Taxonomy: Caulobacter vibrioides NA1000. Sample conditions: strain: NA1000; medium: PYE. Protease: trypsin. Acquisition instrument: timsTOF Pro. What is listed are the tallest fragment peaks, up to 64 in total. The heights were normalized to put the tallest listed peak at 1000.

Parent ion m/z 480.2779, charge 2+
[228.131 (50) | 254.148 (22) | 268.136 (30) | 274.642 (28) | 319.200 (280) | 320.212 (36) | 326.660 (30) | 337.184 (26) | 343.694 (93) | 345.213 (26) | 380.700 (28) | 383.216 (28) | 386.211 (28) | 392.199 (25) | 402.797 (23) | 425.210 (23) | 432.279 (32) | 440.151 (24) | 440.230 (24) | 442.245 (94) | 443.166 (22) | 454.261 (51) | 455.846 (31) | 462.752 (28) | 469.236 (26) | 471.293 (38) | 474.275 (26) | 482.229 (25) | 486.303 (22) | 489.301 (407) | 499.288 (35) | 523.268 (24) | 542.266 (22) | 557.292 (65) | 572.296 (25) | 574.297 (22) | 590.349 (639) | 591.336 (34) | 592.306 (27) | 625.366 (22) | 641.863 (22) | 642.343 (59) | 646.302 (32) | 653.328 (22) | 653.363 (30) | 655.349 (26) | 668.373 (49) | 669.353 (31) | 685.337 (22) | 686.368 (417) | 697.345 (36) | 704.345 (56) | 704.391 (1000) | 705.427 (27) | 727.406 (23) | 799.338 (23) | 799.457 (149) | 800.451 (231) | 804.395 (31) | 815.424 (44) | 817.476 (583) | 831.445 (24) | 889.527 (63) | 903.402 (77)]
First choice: AALNTGLTAK (confident, 99%)
PTMs: none
Error: -3.6 ppm
Bonds covered: 6 of 9
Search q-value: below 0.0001
Protein: Non-specific DNA-binding protein Dps/iron-binding ferritin-like antioxidant protein/ferroxidase (CCNA_02966, A0A0H3CBW7)
Species: Caulobacter vibrioides
Observed mass: 958.541 Da
Termini: one end was not made by the enzyme
Assigned peaks:
[228.131 (50) n/a | 254.148 (22) n/a | 268.136 (30) n/a | 274.642 (28) n/a | 319.200 (280) y3 | 320.212 (36) n/a | 326.660 (30) n/a | 337.184 (26) n/a | 343.694 (93) y7-H2O++ | 345.213 (26) n/a | 380.700 (28) n/a | 383.216 (28) n/a | 386.211 (28) n/a | 392.199 (25) n/a | 402.797 (23) n/a | 425.210 (23) n/a | 432.279 (32) y4 | 440.151 (24) n/a | 440.230 (24) n/a | 442.245 (94) n/a | 443.166 (22) n/a | 454.261 (51) n/a | 455.846 (31) n/a | 462.752 (28) n/a | 469.236 (26) n/a | 471.293 (38) y5-H2O | 474.275 (26) n/a | 482.229 (25) n/a | 486.303 (22) n/a | 489.301 (407) y5 | 499.288 (35) n/a | 523.268 (24) n/a | 542.266 (22) n/a | 557.292 (65) n/a | 572.296 (25) n/a | 574.297 (22) n/a | 590.349 (639) y6 | 591.336 (34) n/a | 592.306 (27) n/a | 625.366 (22) n/a | 641.863 (22) n/a | 642.343 (59) n/a | 646.302 (32) n/a | 653.328 (22) n/a | 653.363 (30) n/a | 655.349 (26) n/a | 668.373 (49) n/a | 669.353 (31) n/a | 685.337 (22) n/a | 686.368 (417) n/a | 697.345 (36) n/a | 704.345 (56) n/a | 704.391 (1000) y7 | 705.427 (27) n/a | 727.406 (23) n/a | 799.338 (23) n/a | 799.457 (149) n/a | 800.451 (231) y8-NH3 | 804.395 (31) n/a | 815.424 (44) n/a | 817.476 (583) y8 | 831.445 (24) n/a | 889.527 (63) n/a | 903.402 (77) n/a]